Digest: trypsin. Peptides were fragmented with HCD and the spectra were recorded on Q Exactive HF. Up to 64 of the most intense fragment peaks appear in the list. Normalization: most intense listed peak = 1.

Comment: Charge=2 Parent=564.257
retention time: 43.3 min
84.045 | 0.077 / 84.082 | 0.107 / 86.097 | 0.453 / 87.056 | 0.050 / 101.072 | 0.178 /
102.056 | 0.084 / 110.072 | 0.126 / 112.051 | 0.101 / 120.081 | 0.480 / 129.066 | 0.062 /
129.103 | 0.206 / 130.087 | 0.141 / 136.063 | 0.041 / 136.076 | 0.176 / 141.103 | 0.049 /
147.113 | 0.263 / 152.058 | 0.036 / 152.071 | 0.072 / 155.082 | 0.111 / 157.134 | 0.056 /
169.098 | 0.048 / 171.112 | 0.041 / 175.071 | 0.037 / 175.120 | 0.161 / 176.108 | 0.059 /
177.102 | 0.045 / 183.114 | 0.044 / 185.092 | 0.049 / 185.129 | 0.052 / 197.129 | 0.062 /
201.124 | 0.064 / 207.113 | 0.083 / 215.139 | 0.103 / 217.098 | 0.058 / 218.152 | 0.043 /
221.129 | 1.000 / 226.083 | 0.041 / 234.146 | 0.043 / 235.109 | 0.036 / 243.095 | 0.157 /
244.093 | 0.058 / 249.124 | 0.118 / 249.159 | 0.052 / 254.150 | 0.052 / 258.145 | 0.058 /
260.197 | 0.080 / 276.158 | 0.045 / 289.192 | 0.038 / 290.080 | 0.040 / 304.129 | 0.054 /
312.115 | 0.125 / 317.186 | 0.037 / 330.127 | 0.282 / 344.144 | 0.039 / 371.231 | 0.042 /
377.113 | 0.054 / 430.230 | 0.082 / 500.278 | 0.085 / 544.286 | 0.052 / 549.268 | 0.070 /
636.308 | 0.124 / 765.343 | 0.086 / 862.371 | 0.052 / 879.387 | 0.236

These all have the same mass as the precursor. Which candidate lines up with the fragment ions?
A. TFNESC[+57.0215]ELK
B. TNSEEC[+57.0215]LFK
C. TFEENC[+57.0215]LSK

A = TFNESC[+57.0215]ELK.

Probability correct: 0.99
Fragment annotation: 84.045 = imm E-H2O; 84.082 = imm K-NH3; 86.097 = imm L/I; 87.056 = imm N; 102.056 = imm E; 120.081 = imm F; 129.103 = y1-H2O; 130.087 = y1-NH3; 147.113 = y1; 221.129 = a2; 226.083 = int. NE-H2O; 244.093 = int. NE; 249.124 = b2; 260.197 = y2; 290.080 = int. C[+57.0215]E; 371.231 = y3-H2O; 377.113 = int. ESC[+57.0215]; 549.268 = y4; 636.308 = y5; 765.343 = y6; 879.387 = y7